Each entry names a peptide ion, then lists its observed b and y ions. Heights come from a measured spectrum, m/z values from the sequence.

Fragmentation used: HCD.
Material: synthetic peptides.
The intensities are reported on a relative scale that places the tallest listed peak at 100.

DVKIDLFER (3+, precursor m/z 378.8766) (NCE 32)
175.119  65 y1
215.103  7 b2
226.119  9 y3^2
304.162  80 y2
343.198  5 b3
451.230  100 y3
456.282  20 b4
460.764  5 y7^2
564.314  24 y4
571.309  37 b5
679.341  26 y5
684.393  4 b6
792.425  16 y6

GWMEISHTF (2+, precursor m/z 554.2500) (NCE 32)
166.086  100 y1
244.108  47 b2
404.193  12 y3
604.309  10 y5
733.352  17 y6
864.392  24 y7

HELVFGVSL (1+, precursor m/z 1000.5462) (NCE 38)
219.134  3 y2
267.109  100 b2
380.193  51 b3
479.261  16 b4
626.330  3 b5
683.351  6 b6

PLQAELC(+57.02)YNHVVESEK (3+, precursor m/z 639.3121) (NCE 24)
147.113  23 y1
211.144  38 b2
339.203  31 b3
363.187  10 y3
552.770  14 y9^2
591.298  24 y5
613.785  11 b10^2
689.327  20 y11^2
753.848  21 y12^2
789.367  74 y13^2
853.396  100 y14^2
909.938  38 y15^2

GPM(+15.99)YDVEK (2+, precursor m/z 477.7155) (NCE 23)
147.113  22 y1
155.081  27 b2
276.155  11 y2
302.117  20 b3
375.224  17 y3
400.678  22 y6^2
449.205  100 y7^2
465.180  6 b4
490.251  18 y4
580.207  12 b5
653.314  89 y5
679.276  9 b6
800.349  68 y6
808.318  16 b7

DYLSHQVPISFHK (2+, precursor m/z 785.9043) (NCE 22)
147.113  5 y1
279.098  10 b2
284.172  17 y2
392.182  6 b3
431.240  5 y3
479.214  5 b4
518.272  15 y4
546.801  24 y9^2
590.317  36 y10^2
616.273  13 b5
646.859  21 y11^2
712.852  35 b12^2
728.391  100 y12^2
728.409  100 y6
744.331  24 b6
827.477  20 y7
843.400  64 b7
955.536  17 y8
1053.536  7 b9
1092.595  9 y9
1140.568  2 b10
1179.627  8 y10
1287.637  11 b11
1424.696  3 b12

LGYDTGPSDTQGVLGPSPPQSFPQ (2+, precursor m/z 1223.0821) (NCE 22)
147.076  3 y1
244.129  100 y2
391.198  9 y3
478.230  2 y4
703.341  2 y6
800.394  38 y7
906.384  3 b9
984.479  15 y9
1007.432  1 b10
1041.500  38 y10
1135.490  4 b11
1154.584  21 y11
1192.512  2 b12
1291.580  21 b13
1310.674  4 y13
1404.664  28 b14
1461.686  11 b15
1645.770  19 b17
1895.913  1 y19
1967.935  2 b20

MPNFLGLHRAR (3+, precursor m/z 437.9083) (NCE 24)
175.119  1 y1
229.101  2 b2
246.156  1 y2
270.162  1 y4^2
326.704  1 y5^2
343.143  1 b3
355.214  3 y6^2
402.257  1 y3
411.756  6 y7^2
485.291  10 y8^2
490.212  1 b4
539.316  1 y4
542.312  35 y9^2
590.839  100 y10^2
709.422  1 y6
822.506  1 y7

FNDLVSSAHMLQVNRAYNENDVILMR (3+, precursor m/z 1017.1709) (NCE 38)
175.119  46 y1
262.119  31 b2
306.159  7 y2
377.146  100 b3
419.243  7 y3
490.230  5 b4
532.328  5 y4
631.396  49 y5
746.423  3 y6
804.402  3 y13^2
834.399  4 b8
853.936  4 y14^2
860.466  9 y7
917.965  6 y15^2
974.507  10 y16^2
989.508  4 y8
1040.027  10 y17^2
1103.551  5 y9
1108.557  6 y18^2
1144.075  5 y19^2
1187.591  7 y20^2
1231.107  18 y21^2
1266.615  6 y10
1280.642  7 y22^2
1337.184  4 y23^2
1337.652  10 y11
1394.697  3 y24^2

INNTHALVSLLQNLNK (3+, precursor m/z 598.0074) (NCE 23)
147.113  13 y1
228.134  10 b2
261.156  24 y2
308.674  8 y5^2
326.164  4 b6^2
365.216  27 y6^2
374.240  6 y3
382.706  17 b7^2
421.758  16 y7^2
432.240  21 b8^2
465.274  24 y8^2
475.756  33 b9^2
488.283  31 y4
532.298  38 b10^2
580.284  4 b5
588.840  31 b11^2
616.341  93 y5
651.321  8 b6
652.870  9 b12^2
709.891  12 b13^2
729.425  100 y6
764.405  28 b7
766.433  18 b14^2
782.944  21 y14^2
823.455  6 b15^2
839.965  22 y15^2
842.509  22 y7
863.473  34 b8
929.541  49 y8
950.505  31 b9
1028.610  12 y9
1063.589  21 b10
1176.674  7 b11

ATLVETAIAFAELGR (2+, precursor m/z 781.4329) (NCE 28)
173.092  9 b2
175.119  13 y1
232.140  13 y2
286.176  30 b3
345.224  13 y3
385.245  29 b4
474.267  17 y4
474.269  17 y9^2
545.304  28 y5
615.335  10 b6
638.848  1 y12^2
686.372  23 b7
692.373  58 y6
763.410  100 y7
799.456  8 b8
870.493  5 b9
876.494  79 y8
947.531  46 y9
1048.579  61 y10
1177.621  80 y11
1276.690  24 y12
1389.774  4 y13

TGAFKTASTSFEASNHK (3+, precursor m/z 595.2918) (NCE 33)
147.113  7 y1
159.076  42 b2
230.114  31 b3
278.646  7 y5^2
284.172  23 y2
339.184  1 b7^2
343.167  6 y6^2
377.182  8 b4
398.215  10 y3
416.701  19 y7^2
433.224  1 b9^2
460.217  12 y8^2
485.247  35 y4
505.277  9 b5
510.741  3 y9^2
554.257  2 y10^2
556.284  100 y5
606.325  8 b6
640.299  7 y12^2
677.362  15 b7
685.326  84 y6
704.347  12 y13^2
764.394  18 b8
777.881  6 y14^2
813.400  5 y15^2
832.395  47 y7
841.910  11 y16^2
865.441  12 b9
919.427  26 y8
952.473  22 b10
1020.474  8 y9
1099.542  4 b11
1107.506  6 y10
1178.544  5 y11
1279.591  5 y12